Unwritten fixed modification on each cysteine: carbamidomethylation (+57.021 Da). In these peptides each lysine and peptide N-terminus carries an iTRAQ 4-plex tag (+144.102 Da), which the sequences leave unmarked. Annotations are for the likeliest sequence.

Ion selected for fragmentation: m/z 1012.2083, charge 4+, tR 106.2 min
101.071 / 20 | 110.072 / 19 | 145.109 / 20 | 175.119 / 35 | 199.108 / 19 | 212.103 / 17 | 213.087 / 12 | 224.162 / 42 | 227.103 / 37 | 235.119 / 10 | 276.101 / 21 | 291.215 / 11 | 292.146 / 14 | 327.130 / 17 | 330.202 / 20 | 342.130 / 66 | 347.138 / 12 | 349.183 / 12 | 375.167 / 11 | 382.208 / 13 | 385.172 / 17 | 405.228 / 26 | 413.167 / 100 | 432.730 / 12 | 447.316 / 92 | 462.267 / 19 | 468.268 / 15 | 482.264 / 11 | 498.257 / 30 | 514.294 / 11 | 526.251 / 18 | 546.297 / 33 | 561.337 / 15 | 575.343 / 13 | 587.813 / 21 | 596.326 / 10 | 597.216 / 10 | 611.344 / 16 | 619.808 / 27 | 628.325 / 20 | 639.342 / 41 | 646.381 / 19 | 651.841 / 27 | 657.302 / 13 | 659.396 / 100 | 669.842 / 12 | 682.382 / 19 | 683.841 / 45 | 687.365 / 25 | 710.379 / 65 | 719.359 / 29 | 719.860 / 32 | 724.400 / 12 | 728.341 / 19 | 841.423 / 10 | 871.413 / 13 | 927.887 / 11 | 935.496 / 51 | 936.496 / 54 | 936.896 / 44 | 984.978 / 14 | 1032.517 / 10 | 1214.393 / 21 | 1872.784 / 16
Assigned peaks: 101.071 immonium Q; 110.072 immonium H; 145.109 whole tag; 175.119 y1; 199.108 int PE-CO; 213.087 int DP; 224.162 y2++; 227.103 int PE; 235.119 int PH; 276.101 int QM(ox); 292.146 b1; 330.202 y4++; 342.130 int PED; 347.138 int M(ox)QA; 382.208 int PGVQ; 405.228 b2; 413.167 int PEDA; 432.730 b7++; 447.316 y2; 482.264 b8++; 526.251 int PEDAI; 546.297 b9++; 575.343 b4-CH4SO; 611.344 a4; 619.808 b10++; 639.342 b4; 646.381 b5-CH4SO; 657.302 int PGVQM(ox)Q; 659.396 y4; 682.382 a5; 683.841 b11++; 710.379 b5; 719.359 b12++; 719.860 b12++ isotope; 936.896 y15-H3PO4++; 1032.517 y7; 1872.784 y15-H3PO4
Interpretation: M(ox)LPHAPGVQM(ox)QAIPEDAIPEES(ph)GDEDEEDPDKR
Estimated probability: 0.90
PTMs: oxidation on M1, oxidation on M10 and phosphorylation on S22; Theoretical neutral mass: 4044.7850 Da; Share of listed intensity explained: 69%; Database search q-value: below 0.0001; Source protein: Histone deacetylase 1 (Hdac1, O09106); Residues: 372-404; Protein's organism: Mus musculus

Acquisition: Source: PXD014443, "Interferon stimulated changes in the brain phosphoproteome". The analysed material came from Mus musculus. Experimental condition: material: primary astrocytes; extract: singly phosphorylated peptides; fraction: 2. Proteins were subjected to digestion with trypsin. Spectra were acquired on Q Exactive.